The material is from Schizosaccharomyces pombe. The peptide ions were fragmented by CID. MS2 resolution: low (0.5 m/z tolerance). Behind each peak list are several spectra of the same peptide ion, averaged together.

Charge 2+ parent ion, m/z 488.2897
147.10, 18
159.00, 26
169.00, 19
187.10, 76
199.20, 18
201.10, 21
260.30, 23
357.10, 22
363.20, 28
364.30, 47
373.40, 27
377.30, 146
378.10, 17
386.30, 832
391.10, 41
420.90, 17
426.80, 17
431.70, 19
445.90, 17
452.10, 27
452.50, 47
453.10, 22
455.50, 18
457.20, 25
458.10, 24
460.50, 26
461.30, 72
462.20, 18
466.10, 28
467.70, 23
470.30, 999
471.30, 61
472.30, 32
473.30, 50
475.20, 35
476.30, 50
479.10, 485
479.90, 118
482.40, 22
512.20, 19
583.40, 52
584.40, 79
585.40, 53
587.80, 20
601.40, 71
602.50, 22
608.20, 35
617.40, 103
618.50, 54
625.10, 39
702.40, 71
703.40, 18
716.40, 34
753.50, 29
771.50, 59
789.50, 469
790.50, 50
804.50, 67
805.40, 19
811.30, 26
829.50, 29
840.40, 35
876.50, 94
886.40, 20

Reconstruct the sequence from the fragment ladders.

With m/z 488.2897 and charge 2+, the precursor has a neutral mass of 974.565 Da.

Stepping through the y ions from the C-terminus, beginning from water plus a proton (19.018):
y1 147.10: +128.08 = K/Q
y2 260.30: +113.20 = L/I
y3 373.40: +113.10 = L/I
y5 601.40: +228.00 = possibly D + L/I, or E + V, or M + P, or N + N (order not shown)
y6 702.40: +101.00 = T
y7 789.50: +87.10 = S
y8 876.50: +87.00 = S
Final y -> MH+: 99.07 = V

The b series is read from the N-terminus and starts from a proton (1.007):
b ion 187.10: +186.09 = possibly W, or A + D, or E + G, or S + V (order not shown)
b ion 716.40: +529.30 = an open gap
b ion 829.50: +113.10 = L/I
Step from the last b ion to MH+ less water: 128.06 = K/Q

These steps get as far as VSST{228.00}LL(K/Q), leaving the gaps open. Mass does not tell L from I, so L stands for either.

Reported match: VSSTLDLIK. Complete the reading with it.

228.00 = LD (calculated 228.111)
Its calculated mass is 974.565 Da, and the precursor gives 974.565.

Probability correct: 0.99
Fragment assignments: {"y1": 147.10, "y2": 260.30, "y3": 373.40, "y5": 601.40, "y6": 702.40, "y7": 789.50, "y8": 876.50, "b2": 187.10, "b7": 716.40, "b8": 829.50, "y5-H2O": 583.40, "y5-NH3": 584.40, "y7-H2O": 771.50, "y7-H2O++": 386.30, "b4-H2O": 357.10, "b5-H2O": 470.30, "precursor-H2O++": 479.10, "y5 isotope": 602.50, "y6 isotope": 703.40, "y7 isotope": 790.50}